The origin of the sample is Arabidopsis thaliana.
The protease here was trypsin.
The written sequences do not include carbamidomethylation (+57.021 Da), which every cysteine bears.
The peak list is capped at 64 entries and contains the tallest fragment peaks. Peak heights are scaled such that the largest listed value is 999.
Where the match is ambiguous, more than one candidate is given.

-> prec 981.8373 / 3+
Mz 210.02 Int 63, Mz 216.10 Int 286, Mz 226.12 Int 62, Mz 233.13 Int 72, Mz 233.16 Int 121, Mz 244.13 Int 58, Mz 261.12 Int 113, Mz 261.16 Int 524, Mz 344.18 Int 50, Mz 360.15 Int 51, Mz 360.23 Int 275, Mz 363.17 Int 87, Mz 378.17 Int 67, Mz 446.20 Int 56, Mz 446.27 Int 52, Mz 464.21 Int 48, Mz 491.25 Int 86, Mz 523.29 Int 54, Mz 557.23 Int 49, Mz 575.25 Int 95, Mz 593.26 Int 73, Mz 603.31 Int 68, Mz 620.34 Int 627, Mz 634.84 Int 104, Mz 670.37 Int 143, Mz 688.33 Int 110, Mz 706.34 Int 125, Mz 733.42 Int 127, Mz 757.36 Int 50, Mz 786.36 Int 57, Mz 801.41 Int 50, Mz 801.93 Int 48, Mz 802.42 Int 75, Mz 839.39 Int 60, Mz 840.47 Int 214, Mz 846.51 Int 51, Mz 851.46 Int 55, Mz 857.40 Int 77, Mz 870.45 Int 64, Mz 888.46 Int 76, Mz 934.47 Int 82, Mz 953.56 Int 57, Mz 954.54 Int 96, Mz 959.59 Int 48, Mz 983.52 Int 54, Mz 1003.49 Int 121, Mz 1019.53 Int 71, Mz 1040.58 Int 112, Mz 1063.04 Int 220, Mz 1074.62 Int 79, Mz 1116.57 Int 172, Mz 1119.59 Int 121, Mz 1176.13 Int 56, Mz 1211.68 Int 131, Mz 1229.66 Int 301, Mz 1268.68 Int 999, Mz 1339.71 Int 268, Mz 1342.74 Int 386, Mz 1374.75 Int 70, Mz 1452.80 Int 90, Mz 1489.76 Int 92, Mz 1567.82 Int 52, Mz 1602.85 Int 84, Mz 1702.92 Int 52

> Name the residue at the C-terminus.
It is arginine (R).

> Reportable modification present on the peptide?
No modification to report.

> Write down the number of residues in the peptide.
It has 28 residues.

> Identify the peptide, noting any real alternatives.
SQFTELISGLGDQDLAPMSLGLSHSLAR
Assignment confidence: confident, 99%
Alternatives: n/a

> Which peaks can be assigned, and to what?
446.27 is y4 | 670.37 is y6 | 840.47 is y8 | 953.56 is y9 | 1040.58 is y10 | 1268.68 is y12 | 634.84 is y12^2 | 1339.71 is y13 | 1452.80 is y14 | 1567.82 is y15 | 934.47 is y18^2 | 1019.53 is y20^2 | 1063.04 is y21^2 | 1119.59 is y22^2 | 1176.13 is y23^2 | 216.10 is b2 | 363.17 is b3 | 464.21 is b4 | 593.26 is b5 | 706.34 is b6 | 446.20 is b4-18 | 575.25 is b5-18 | 688.33 is b6-18 | 801.41 is b7-18 | 1116.57 is b11-17 | 344.18 is TEL internal | 360.15 is FTE-18 internal | 378.17 is FTE internal | 491.25 is FTEL internal

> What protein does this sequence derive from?
Probable nucleolar protein 5-2 (NOP5-2, Q9MAB3), residues 120 to 147.

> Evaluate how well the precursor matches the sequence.
Calc. m/z 981.8342, error +3.2 ppm.

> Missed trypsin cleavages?
None were missed.